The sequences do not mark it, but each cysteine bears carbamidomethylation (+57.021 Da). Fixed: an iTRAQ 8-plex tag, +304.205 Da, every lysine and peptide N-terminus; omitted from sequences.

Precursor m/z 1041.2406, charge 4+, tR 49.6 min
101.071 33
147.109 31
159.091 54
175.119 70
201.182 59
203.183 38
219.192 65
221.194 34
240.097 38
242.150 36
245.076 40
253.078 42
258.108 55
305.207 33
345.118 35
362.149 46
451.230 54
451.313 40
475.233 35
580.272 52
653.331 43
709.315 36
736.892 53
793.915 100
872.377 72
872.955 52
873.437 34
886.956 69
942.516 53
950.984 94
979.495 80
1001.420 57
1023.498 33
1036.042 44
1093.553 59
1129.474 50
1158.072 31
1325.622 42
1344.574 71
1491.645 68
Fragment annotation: 175.119 -> y1; 451.230 -> y3; 580.272 -> y4; 709.315 -> y5; 872.377 -> y6; 1001.420 -> y7; 1129.474 -> y8; 1344.574 -> y10; 1491.645 -> y11; 736.892 -> b7++; 793.915 -> b9++; 886.956 -> b10++; 950.984 -> b11++; 979.495 -> b12++; 1036.042 -> b13++; 1093.553 -> b14++; 1158.072 -> b15++; 240.097 -> int EQ-H2O; 245.076 -> int DE; 258.108 -> int EQ; 101.071 -> imm. Q; 159.091 -> imm. W
Candidate peptides:
1. KSEFEQDGGWQGLDEQEVFSQQEYEEFER, 99%
Calculated mass: 4160.9337 Da; Explained intensity: 63%; Bond coverage: 17 of 28; Source protein: Putative nucleobindin-2 isoform X1 (C7M84_000753, A0A423TVP1); Position in protein: 24-52; Taxon: Penaeus vannamei; Measured neutral mass: 4160.933 Da

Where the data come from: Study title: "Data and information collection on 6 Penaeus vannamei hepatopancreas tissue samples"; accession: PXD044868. organism=Penaeus vannamei. Experimental condition: material: hepatopancreas; treatment: white spot syndrome virus infection; time: 12 h post infection. The protease here was trypsin. Measurements were performed with Q Exactive HF as the instrument.